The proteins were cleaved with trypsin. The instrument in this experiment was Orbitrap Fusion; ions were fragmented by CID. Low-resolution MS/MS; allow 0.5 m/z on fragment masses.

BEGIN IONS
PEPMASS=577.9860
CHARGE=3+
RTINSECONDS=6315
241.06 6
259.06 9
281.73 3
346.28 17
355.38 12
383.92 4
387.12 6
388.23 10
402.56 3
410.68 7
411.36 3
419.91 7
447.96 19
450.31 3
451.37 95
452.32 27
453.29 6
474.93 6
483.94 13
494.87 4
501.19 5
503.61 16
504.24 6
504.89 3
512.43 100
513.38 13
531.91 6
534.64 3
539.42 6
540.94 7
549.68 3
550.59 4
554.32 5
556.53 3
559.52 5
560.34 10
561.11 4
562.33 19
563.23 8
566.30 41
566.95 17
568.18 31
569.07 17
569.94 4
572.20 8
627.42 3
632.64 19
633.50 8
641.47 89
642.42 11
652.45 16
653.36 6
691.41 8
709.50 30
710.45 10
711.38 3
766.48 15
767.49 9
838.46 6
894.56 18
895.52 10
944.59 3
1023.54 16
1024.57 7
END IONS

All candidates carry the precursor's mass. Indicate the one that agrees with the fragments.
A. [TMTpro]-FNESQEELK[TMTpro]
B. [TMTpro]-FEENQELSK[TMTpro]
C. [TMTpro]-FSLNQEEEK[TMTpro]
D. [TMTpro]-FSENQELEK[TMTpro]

C: [TMTpro]-FSLNQEEEK[TMTpro]. b and y ions that find a matching peak: 4 for A, 3 for B, 12 for C and 4 for D.

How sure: 99%
Peak assignments: 355.38 -> y3^2+ | 383.92 -> b4^2+ | 419.91 -> y4^2+ | 447.96 -> b5^2+ | 451.37 -> y1 | 483.94 -> y5^2+ | 512.43 -> b6^2+ | 539.42 -> b2 | 540.94 -> y6^2+ | 562.33 -> y2-H2O | 563.23 -> y2-H2O 13C | 568.18 -> b7-H2O^2+ | 572.20 -> precursor-H2O^3+ | 652.45 -> b3 | 653.36 -> b3 13C | 691.41 -> y3-H2O | 709.50 -> y3 | 710.45 -> y3 13C | 766.48 -> b4 | 767.49 -> b4 13C | 838.46 -> y4 | 894.56 -> b5 | 895.52 -> b5 13C | 1023.54 -> b6 | 1024.57 -> b6 13C